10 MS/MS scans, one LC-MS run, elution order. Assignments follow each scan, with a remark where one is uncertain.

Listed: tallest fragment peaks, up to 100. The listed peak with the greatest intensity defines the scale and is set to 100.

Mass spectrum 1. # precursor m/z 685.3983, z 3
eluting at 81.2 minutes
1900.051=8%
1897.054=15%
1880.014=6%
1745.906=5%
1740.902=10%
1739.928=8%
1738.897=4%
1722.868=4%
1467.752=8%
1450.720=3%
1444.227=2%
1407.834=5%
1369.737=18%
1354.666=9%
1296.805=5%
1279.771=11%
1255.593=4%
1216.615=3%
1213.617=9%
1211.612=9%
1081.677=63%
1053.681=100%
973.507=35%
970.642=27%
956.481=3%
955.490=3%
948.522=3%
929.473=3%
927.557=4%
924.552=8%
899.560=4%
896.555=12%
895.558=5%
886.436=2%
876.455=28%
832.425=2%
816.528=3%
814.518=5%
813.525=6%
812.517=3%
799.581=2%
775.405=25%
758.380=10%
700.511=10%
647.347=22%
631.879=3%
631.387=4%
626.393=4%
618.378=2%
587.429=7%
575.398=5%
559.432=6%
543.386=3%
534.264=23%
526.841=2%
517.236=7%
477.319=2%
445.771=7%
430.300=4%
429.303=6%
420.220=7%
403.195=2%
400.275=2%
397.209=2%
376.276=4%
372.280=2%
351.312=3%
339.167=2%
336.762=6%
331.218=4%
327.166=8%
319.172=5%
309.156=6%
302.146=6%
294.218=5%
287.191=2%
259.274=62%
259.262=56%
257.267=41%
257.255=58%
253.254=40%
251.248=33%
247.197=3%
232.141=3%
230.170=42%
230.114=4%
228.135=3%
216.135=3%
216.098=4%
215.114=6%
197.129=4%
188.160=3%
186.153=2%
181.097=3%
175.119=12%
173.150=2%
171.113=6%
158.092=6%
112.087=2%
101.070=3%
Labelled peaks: 175.119 = y1, 232.141 = y2, 319.172 = y3, 420.220 = y4, 534.264 = y5, 647.347 = y6, 775.405 = y7, 876.455 = y8, 973.507 = y9, 1255.593 = y12, 1354.666 = y13, 1467.752 = y14, 587.429 = b1, 294.218 = b1++, 700.511 = b2, 799.581 = b3, 970.642 = b5, 1081.677 = b6, 1279.771 = b8, 1407.834 = b9, 158.092 = y1-NH3, 215.114 = y2-NH3, 302.146 = y3-NH3, 403.195 = y4-NH3, 517.236 = y5-NH3, 758.380 = y7-NH3, 955.490 = y9-H2O, 956.481 = y9-NH3, 1450.720 = y14-NH3, 631.387 = b8-H2O++, 631.879 = b8-NH3++, 559.432 = a1, 1053.681 = a6, 309.156 = int. PTQ-H2O, 327.166 = int. PTQ, 101.070 = imm(Q), 112.087 = imm(R-NH3), 230.170 = cleaved tag
Potential peptides:
- [+229.1629]-K[+229.1629]IVNGQ[-17.0265]PTQINTSGR [fair]
- [+229.1629]-K[+229.1629]IVN[-17.0265]GQPTQINTSGR [speculative]

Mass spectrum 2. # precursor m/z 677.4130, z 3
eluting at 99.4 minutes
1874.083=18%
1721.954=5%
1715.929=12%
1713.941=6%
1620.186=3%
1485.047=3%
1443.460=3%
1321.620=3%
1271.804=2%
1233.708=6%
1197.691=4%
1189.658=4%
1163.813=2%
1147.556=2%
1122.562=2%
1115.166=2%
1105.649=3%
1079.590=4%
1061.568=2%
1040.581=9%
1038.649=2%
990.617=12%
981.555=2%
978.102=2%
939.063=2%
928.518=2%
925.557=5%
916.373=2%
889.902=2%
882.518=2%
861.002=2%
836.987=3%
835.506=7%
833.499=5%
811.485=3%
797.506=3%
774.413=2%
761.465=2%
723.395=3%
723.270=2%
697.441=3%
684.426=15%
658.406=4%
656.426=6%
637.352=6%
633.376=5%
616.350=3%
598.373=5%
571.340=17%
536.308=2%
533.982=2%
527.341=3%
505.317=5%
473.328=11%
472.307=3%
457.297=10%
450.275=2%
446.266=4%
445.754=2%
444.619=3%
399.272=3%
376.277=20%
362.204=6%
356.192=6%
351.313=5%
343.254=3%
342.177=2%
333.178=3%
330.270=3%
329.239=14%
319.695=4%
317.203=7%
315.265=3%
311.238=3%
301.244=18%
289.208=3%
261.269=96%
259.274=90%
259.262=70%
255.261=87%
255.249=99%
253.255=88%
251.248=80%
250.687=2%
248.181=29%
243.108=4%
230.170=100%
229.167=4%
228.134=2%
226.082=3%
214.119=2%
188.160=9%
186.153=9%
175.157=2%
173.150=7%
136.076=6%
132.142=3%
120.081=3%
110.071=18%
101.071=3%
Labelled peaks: 376.277 = y1, 505.317 = y2, 633.376 = y3, 990.617 = y4, 1105.649 = y5, 1233.708 = y6, 329.239 = b1, 457.297 = b2, 571.340 = b3, 684.426 = b4, 797.506 = b5, 925.557 = b6, 1040.581 = b7, 616.350 = y3-NH3, 301.244 = a1, 656.426 = a4, 101.071 = imm(Q), 230.170 = cleaved tag
Potential peptides:
- [+229.1629]-VQNLIQN[+0.9840]K[+229.1629]QEK[+229.1629] [good]
Calculated monoisotopic mass: 2029.2140 Da
Species: Mytilus galloprovincialis

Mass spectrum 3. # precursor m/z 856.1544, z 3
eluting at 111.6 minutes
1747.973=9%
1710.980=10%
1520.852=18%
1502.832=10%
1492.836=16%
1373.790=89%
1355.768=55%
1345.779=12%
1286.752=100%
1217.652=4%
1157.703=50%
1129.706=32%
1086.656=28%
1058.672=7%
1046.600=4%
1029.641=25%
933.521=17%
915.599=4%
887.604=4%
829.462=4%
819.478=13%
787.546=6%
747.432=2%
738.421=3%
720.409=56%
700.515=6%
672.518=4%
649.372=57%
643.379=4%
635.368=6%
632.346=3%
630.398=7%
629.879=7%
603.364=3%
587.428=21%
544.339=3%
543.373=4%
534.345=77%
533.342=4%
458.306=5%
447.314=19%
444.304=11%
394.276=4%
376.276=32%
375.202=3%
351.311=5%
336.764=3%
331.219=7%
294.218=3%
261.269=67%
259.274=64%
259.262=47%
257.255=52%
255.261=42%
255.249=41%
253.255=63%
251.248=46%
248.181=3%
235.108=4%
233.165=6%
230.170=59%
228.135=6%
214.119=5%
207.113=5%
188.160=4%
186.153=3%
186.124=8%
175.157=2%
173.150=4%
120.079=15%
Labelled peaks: 376.276 = y1, 447.314 = y2, 534.345 = y3, 649.372 = y4, 720.409 = y5, 819.478 = y6, 933.521 = y7, 1046.600 = y8, 587.428 = b1, 294.218 = b1++, 700.515 = b2, 787.546 = b3, 394.276 = b3++, 915.599 = b4, 458.306 = b4++, 1029.641 = b5, 1157.703 = b7, 1286.752 = b8, 1373.790 = b9, 1520.852 = b10, 1747.973 = b12, 632.346 = y4-NH3, 635.368 = b8-NH3++, 1355.768 = b9-H2O, 1502.832 = b10-H2O, 672.518 = a2, 887.604 = a4, 1129.706 = a7, 1345.779 = a9, 186.124 = int. NV-CO, 207.113 = int. SF-CO, 214.119 = int. NV, 228.135 = int. IN, 235.108 = int. SF, 375.202 = int. FIN, 120.079 = imm(F), 230.170 = cleaved tag
Potential peptides:
- [+229.1629]-K[+229.1629]ISQNGAESFINVAN[+0.9840]SAK[+229.1629] [firm]
Calculated monoisotopic mass: 2565.4371 Da
Species: Mytilus galloprovincialis

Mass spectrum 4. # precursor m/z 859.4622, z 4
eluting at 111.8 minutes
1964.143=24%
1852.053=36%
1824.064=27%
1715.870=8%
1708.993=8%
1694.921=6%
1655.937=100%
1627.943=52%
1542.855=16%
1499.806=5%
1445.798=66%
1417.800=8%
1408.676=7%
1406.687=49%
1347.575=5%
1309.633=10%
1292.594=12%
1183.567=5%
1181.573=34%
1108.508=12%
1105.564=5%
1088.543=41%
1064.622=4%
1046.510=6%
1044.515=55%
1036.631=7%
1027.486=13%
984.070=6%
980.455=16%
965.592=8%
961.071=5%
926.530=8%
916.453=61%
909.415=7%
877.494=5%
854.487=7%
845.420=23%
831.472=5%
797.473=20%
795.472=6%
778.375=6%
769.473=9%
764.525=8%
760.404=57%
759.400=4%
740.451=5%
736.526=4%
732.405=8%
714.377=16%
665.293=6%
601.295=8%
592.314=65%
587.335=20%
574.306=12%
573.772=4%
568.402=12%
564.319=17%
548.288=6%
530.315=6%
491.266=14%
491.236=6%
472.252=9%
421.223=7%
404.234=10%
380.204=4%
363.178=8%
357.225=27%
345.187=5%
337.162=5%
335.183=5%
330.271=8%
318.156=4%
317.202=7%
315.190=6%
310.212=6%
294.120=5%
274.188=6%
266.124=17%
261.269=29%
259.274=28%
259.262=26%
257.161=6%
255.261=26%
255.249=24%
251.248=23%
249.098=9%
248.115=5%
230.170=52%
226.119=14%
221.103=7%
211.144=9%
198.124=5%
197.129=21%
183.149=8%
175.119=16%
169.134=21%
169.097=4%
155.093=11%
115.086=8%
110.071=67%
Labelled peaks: 175.119 = y1, 274.188 = y2, 421.223 = y3, 665.293 = y5, 778.375 = y6, 909.415 = y7, 980.455 = y8, 1108.508 = y9, 317.202 = b1, 404.234 = b2, 491.266 = b3, 592.314 = b4, 760.404 = b6, 1088.543 = b10, 1445.798 = b11, 1542.855 = b12, 1655.937 = b13, 1852.053 = b15, 926.530 = b15++, 257.161 = y2-NH3, 357.225 = y3-CH4SO, 472.252 = y4-CH4SO, 601.295 = y5-CH4SO, 714.377 = y6-CH4SO, 845.420 = y7-CH4SO, 916.453 = y8-CH4SO, 1044.515 = y9-CH4SO, 1181.573 = y10-CH4SO, 1309.633 = y11-CH4SO, 1406.687 = y12-CH4SO, 574.306 = b4-H2O, 564.319 = a4, 732.405 = a6, 1417.800 = a11, 1627.943 = a13, 1824.064 = a15, 310.212 = int. LPV, 337.162 = int. HQA, 363.178 = int. PQH, 491.236 = int. PQHQ, 530.315 = int. GDK[+229.1629], 568.402 = int. K[+229.1629]PL, 587.335 = int. GGDK[+229.1629], 110.071 = imm(H), 230.170 = cleaved tag
Potential peptides:
- [+229.1629]-SSSTPAVGGDK[+229.1629]PLPVLPQHQAMIEDM[+15.9949]VR [firm]
Calculated monoisotopic mass: 3433.8103 Da

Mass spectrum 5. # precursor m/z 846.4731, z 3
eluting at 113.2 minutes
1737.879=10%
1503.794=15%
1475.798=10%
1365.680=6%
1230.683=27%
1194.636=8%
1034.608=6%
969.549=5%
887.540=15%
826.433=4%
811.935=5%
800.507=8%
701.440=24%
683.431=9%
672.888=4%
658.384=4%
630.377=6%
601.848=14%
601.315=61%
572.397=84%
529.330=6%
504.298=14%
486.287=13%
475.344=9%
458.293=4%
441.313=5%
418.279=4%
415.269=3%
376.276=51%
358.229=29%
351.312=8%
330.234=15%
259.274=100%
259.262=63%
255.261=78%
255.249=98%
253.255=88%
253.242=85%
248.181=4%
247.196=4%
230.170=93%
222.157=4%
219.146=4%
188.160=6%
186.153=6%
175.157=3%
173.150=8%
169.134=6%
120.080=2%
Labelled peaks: 376.276 = y1, 475.344 = y2, 572.397 = y3, 701.440 = y4, 800.507 = y5, 887.540 = y6, 1034.608 = y7, 1194.636 = y8, 358.229 = b1, 486.287 = b2, 601.315 = b3, 1230.683 = b7, 1503.794 = b9, 683.431 = y4-H2O, 330.234 = a1, 458.293 = a2, 1475.798 = a9, 630.377 = int. GK[+229.1629]SQ, 120.080 = imm(F), 230.170 = cleaved tag
Potential peptides:
- [+229.1629]-QQN[+0.9840]GK[+229.1629]SQIC[+57.0215]FSVEPVK[+229.1629] [firm]
Calculated monoisotopic mass: 2536.3928 Da
Species: Mytilus galloprovincialis

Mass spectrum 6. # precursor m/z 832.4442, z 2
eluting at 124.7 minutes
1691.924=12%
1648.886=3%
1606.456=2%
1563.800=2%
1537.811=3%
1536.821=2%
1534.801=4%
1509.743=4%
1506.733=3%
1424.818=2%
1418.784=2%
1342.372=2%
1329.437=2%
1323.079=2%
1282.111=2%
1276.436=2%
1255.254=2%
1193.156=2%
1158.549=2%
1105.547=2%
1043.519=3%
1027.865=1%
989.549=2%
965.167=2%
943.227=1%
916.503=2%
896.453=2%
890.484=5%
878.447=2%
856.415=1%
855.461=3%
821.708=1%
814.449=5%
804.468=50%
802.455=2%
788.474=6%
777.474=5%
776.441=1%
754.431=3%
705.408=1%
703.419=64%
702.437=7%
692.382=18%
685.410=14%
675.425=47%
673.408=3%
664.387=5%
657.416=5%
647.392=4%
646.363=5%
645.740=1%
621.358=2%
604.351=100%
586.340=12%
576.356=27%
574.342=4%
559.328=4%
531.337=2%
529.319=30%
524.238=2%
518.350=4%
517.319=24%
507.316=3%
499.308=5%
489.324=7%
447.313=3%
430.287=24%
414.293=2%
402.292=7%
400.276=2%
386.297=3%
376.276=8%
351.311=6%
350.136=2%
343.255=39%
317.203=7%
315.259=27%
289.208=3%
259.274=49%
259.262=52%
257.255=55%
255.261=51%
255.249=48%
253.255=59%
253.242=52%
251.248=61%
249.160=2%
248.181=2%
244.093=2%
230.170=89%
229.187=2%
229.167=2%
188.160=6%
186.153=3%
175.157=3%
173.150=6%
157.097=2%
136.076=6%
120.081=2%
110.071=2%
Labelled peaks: 376.276 = y1, 507.316 = y2, 621.358 = y3, 855.461 = y5, 1105.547 = y7, 317.203 = b1, 430.287 = b2, 559.328 = b3, 646.363 = b4, 896.453 = b6, 1043.519 = b7, 878.447 = b6-H2O, 289.208 = a1, 402.292 = a2, 531.337 = a3, 120.081 = imm(F), 136.076 = imm(Y), 230.170 = cleaved tag
Potential peptides:
- [+229.1629]-SLESYSFNMK[+229.1629] [good]
Calculated monoisotopic mass: 1662.8693 Da

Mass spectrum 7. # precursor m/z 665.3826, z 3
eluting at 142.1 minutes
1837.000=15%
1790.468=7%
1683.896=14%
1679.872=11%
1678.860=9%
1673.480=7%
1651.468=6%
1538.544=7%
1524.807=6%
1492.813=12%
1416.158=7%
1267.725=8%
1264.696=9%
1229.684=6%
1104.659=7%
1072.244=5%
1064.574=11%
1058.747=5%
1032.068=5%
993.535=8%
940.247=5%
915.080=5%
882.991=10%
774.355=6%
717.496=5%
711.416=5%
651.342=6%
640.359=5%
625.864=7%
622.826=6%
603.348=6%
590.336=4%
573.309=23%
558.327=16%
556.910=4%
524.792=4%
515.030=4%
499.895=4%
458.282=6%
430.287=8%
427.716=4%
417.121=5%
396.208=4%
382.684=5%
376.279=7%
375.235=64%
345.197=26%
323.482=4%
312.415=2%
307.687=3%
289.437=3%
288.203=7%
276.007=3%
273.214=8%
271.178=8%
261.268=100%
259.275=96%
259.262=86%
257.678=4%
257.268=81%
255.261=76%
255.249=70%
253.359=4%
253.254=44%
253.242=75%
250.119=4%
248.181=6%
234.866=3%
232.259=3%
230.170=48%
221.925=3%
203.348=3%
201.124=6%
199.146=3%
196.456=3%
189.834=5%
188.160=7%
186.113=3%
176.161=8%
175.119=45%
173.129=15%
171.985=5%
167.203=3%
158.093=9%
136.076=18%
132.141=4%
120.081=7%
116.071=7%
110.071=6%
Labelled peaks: 175.119 = y1, 288.203 = y2, 375.235 = y3, 603.348 = y5, 993.535 = y8, 1064.574 = y9, 711.416 = y10++, 345.197 = b1, 458.282 = b2, 573.309 = b3, 558.327 = b6++, 158.093 = y1-NH3, 271.178 = y2-NH3, 430.287 = a2, 136.076 = imm(Y), 230.170 = cleaved tag
Potential peptides:
- [+229.1629]-DLDK[+229.1629]ANYLIN[+0.9840]SLR [firm]
Calculated monoisotopic mass: 1993.1250 Da
Species: Mytilus galloprovincialis

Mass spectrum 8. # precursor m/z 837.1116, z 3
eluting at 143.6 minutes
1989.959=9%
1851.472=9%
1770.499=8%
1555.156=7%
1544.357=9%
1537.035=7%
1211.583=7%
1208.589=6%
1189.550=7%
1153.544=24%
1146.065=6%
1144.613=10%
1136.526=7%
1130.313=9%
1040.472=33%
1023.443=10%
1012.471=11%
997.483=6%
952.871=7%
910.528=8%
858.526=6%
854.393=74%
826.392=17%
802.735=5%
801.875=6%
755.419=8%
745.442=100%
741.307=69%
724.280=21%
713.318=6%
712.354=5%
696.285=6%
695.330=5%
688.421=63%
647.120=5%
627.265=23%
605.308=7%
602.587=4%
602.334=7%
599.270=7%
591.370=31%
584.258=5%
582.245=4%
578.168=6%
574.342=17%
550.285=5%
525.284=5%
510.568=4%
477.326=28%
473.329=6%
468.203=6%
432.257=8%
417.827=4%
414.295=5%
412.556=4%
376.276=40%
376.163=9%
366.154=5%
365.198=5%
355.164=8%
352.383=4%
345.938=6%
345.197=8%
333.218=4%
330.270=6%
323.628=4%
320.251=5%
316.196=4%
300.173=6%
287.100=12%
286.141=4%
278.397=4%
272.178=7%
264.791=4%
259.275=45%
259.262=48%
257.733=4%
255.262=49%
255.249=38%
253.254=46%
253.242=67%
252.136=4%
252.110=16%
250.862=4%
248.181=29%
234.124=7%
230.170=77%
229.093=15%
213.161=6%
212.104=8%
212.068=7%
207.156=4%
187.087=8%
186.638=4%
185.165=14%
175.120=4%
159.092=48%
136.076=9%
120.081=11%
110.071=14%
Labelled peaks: 376.276 = y1, 477.326 = y2, 591.370 = y3, 688.421 = y4, 745.442 = y5, 858.526 = y6, 1144.613 = y9, 229.093 = b2, 376.163 = b3, 627.265 = b5, 741.307 = b6, 854.393 = b7, 1040.472 = b8, 574.342 = y3-NH3, 212.068 = b2-NH3, 724.280 = b6-NH3, 1023.443 = b8-NH3, 1136.526 = b9-NH3, 599.270 = a5, 826.392 = a7, 1012.471 = a8, 185.165 = int. IV-CO, 212.104 = int. PN, 213.161 = int. IV, 252.110 = int. NH, 272.178 = int. IW-CO, 286.141 = int. IGD, 287.100 = int. GDN, 300.173 = int. IW, 366.154 = int. NHN, 110.071 = imm(H), 120.081 = imm(F), 159.092 = imm(W), 230.170 = cleaved tag
Potential peptides:
- NNFNHNIWIVIGDNLGPNTK[+229.1629] [firm]
Calculated monoisotopic mass: 2508.3076 Da
Species: Mytilus galloprovincialis

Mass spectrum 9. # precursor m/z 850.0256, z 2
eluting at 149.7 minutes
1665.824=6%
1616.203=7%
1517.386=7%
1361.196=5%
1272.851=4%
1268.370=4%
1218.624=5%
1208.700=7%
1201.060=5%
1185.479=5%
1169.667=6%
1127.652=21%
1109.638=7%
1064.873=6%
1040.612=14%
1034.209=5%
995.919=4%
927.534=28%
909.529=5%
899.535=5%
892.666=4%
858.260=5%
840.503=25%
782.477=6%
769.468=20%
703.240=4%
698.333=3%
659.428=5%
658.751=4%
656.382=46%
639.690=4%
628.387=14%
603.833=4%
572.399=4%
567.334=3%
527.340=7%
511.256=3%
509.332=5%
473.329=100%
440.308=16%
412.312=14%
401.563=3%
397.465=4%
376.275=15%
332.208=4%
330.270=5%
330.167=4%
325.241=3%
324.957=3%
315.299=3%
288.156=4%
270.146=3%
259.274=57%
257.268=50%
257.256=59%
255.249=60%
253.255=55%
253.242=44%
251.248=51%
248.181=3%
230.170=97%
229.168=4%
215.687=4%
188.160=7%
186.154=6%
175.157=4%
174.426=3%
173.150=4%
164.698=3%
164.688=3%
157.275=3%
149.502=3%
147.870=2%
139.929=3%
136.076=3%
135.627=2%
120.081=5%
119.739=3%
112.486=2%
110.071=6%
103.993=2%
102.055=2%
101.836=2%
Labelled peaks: 376.275 = y1, 473.329 = y2, 572.399 = y3, 659.428 = y4, 440.308 = b2, 527.340 = b3, 656.382 = b4, 769.468 = b5, 840.503 = b6, 927.534 = b7, 1040.612 = b8, 1127.652 = b9, 509.332 = b3-H2O, 909.529 = b7-H2O, 1109.638 = b9-H2O, 1208.700 = b10-H2O, 412.312 = a2, 628.387 = a4, 899.535 = a7, 270.146 = int. SIS-H2O, 288.156 = int. SIS, 330.167 = int. LSE, 102.055 = imm(E), 230.170 = cleaved tag
Potential peptides:
- [+229.1629]-PLSEIASISVPK[+229.1629] [firm]
Calculated monoisotopic mass: 1698.0333 Da
Species: Mytilus galloprovincialis

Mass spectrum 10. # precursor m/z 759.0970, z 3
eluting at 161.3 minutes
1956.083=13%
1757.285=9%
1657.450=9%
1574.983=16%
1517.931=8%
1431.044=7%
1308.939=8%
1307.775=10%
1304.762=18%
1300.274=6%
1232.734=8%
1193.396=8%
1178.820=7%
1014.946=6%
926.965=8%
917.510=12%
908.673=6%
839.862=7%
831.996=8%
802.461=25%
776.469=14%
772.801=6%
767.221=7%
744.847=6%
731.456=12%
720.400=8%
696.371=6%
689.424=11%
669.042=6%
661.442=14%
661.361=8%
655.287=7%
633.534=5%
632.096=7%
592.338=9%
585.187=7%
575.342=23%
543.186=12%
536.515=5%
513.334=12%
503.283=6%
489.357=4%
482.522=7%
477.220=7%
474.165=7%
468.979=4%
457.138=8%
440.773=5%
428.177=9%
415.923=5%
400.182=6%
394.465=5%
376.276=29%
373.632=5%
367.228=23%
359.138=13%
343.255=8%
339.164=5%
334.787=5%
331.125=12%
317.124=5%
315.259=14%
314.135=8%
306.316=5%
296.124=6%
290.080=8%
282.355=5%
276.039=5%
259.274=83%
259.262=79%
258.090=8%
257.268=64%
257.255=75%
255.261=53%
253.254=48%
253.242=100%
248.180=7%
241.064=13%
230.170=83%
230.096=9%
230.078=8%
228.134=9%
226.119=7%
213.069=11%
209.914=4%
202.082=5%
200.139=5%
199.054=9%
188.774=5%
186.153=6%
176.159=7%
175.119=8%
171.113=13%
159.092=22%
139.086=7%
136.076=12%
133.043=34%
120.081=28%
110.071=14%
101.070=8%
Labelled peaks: 376.276 = y1, 661.442 = y4, 776.469 = y5, 731.456 = y9++, 1574.983 = y10, 258.090 = b2, 359.138 = b3, 474.165 = b4, 133.043 = a1, 230.096 = a2, 101.070 = imm(Q), 230.170 = cleaved tag
Potential peptides:
- C[+57.0215]PTDNILSQIK[+229.1629]DTLAK[+229.1629] [good]
Calculated monoisotopic mass: 2274.2659 Da
Species: Mytilus galloprovincialis

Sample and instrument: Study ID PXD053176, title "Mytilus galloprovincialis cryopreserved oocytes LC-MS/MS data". The material is from Mytilus galloprovincialis. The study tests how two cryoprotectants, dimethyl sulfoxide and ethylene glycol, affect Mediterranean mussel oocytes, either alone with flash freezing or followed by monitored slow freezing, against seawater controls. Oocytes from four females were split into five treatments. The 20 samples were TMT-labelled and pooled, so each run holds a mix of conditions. Protein digestion was performed with trypsin. The data come from LTQ Orbitrap Elite.